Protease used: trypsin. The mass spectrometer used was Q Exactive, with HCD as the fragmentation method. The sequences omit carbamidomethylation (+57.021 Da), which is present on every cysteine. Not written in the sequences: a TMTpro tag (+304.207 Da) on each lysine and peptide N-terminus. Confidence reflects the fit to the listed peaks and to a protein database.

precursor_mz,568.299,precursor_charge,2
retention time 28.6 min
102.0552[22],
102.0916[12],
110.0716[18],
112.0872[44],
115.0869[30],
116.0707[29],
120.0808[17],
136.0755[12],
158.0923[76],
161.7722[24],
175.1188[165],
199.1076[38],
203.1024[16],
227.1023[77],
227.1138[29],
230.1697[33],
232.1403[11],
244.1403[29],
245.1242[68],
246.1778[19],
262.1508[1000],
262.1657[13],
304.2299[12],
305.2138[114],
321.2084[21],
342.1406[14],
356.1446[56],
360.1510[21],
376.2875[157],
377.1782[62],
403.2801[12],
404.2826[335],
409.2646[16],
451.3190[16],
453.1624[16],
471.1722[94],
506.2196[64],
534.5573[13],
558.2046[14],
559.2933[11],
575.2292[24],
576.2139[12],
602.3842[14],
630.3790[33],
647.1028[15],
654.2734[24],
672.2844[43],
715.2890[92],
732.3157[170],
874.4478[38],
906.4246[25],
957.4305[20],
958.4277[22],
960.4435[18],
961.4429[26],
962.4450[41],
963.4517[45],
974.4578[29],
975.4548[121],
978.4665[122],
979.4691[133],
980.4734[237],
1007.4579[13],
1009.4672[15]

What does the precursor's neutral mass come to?
(m/z − 1.00728) × 2 = 1134.583 Da.

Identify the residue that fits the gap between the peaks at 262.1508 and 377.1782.
The interval measures 115.0274 and matches aspartate (D), residue mass 115.0269.

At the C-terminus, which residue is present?
Arginine, R.

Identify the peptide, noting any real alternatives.
VPEEDSR [confident]

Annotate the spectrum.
{"y1": 175.12, "y2": 262.15, "y3": 377.18, "y4": 506.22, "y6": 732.32, "b1": 404.28, "b3": 630.38, "b5": 874.45, "y1-17": 158.09, "y2-18": 244.14, "y2-17": 245.12, "y3-17": 360.15, "y6-17": 715.29, "a1": 376.29, "a3": 602.38, "parent-18^2+": 559.29, "int. PE-28": 199.11, "int. PE": 227.10, "int. PEE": 356.14, "int. PEED": 471.17, "int. PEEDS": 558.20, "immonium E": 102.06, "immonium R-17": 112.09, "tag ion": 305.21}